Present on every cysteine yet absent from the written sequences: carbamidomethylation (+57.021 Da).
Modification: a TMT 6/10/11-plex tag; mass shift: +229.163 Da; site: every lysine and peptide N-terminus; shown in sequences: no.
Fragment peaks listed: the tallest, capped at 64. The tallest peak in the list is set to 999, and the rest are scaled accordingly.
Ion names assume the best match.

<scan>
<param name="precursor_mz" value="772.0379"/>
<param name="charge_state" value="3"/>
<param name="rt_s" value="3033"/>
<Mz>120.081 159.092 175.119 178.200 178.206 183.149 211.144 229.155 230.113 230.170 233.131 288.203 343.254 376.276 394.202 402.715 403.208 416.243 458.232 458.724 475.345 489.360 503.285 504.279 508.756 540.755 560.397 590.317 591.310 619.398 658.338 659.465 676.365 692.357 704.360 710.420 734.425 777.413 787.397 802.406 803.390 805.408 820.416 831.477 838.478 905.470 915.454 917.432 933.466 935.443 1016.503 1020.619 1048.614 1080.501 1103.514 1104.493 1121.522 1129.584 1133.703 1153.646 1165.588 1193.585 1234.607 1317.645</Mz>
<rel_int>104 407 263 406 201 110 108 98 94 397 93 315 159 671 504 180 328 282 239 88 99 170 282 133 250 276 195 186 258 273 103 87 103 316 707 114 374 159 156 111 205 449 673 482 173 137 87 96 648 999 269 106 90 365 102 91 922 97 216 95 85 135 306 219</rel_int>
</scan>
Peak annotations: 935.443: y8+, 1121.522: y9+, 704.360: b4+, 820.416: y7+, 933.466: b6+, 805.408: b5+, 159.092: immonium W, 230.170: tag ion, 1080.501: b7+, 692.357: y6+, 288.203: y2+, 1234.607: y10+, 503.285: b2+, 1016.503: b7-CH4SO+, 175.119: y1+, 591.310: y5+, 1317.645: y11-CH4SO+, 803.390: y7-NH3+, 590.317: b3+, 777.413: a5+, 343.254: b1+, 787.397: b5-H2O+, 905.470: a6+, 1193.585: b8+, 504.279: y4+, 802.406: y7-H2O+, 676.365: a4+, 1103.514: y9-H2O+, 1129.584: b8-CH4SO+, 917.432: y8-H2O+, 230.113: internal TQ, 1104.493: y9-NH3+, 915.454: b6-H2O+, 1165.588: a8+
Peptide matches:
- LCSNTQM[+15.9949]LWDQTSSEIR (prob. 0.99)
Mods: oxidation on M7
Chemical formula: C93[13C]4H157N26[15N]O34S2
Matched intensity: 60%
Cleavages seen: 15 of 16
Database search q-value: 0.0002
Stretches of unproven order: S14-E15

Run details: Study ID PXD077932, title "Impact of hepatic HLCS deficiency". This sample is of Mus musculus origin. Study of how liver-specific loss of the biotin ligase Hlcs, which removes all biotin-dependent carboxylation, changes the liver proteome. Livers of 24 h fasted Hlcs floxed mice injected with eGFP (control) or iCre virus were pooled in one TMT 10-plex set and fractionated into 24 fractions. Experimental condition: run type: fraction series; material: liver; genotype: Hlcs floxed; time: 24 h fasted; tmt mix: eGFP-injected control and iCre-injected Hlcs liver knockout; fraction: 2. Enzymatic digestion was performed using trypsin. Spectra were acquired by HCD fragmentation; the instrument was Orbitrap Fusion Lumos.